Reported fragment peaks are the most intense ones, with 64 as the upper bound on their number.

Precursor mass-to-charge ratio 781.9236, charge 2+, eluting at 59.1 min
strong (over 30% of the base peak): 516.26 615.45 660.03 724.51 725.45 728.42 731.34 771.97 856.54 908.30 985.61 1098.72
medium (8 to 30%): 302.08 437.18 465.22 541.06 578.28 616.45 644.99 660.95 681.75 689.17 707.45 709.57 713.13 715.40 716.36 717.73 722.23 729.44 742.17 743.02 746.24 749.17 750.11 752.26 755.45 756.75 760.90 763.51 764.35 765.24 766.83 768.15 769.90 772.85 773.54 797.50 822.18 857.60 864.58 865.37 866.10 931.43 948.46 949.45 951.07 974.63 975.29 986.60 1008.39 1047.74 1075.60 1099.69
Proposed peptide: DEGYIEKLVQVNR, confident, 99%
Molecular formula: C68H111N19O23 | Monoisotopic mass: 1561.8100 Da | Mass error: +14.5 ppm | Matched intensity: 46% | Bonds covered: 9 of 12 | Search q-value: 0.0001 | Residues the ladder does not order: Q10-R13
Peak assignments: b3 302.08 | a4 437.18 | b4 465.22 | y4 516.26 | b5 578.28 | y5 615.45 | y5 iso1 616.45 | y11++ 660.03 | b6 707.45 | y12++ 724.51 | y6 728.42 | y6 iso1 729.44 | y7 856.54 | y7 iso1 857.60 | b8-NH3 931.43 | b8 948.46 | b8 iso1 949.45 | y8 985.61 | y8 iso1 986.60 | y9 1098.72 | y9 iso1 1099.69

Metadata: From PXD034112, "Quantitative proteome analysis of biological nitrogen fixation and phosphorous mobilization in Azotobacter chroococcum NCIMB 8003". Cells washed in phosphate buffer, sonicated, proteins precipitated with 2D Clean-Up kit, resuspended in urea buffer; label-free LC-MS/MS on Orbitrap Fusion. Sample conditions: organism: Azotobacter chroococcum; strain: NCIMB 8003; material: cells. The peptides result from digestion with trypsin. Spectra from Orbitrap Fusion, fragmentation method CID. Fragment tolerance: 0.5 m/z.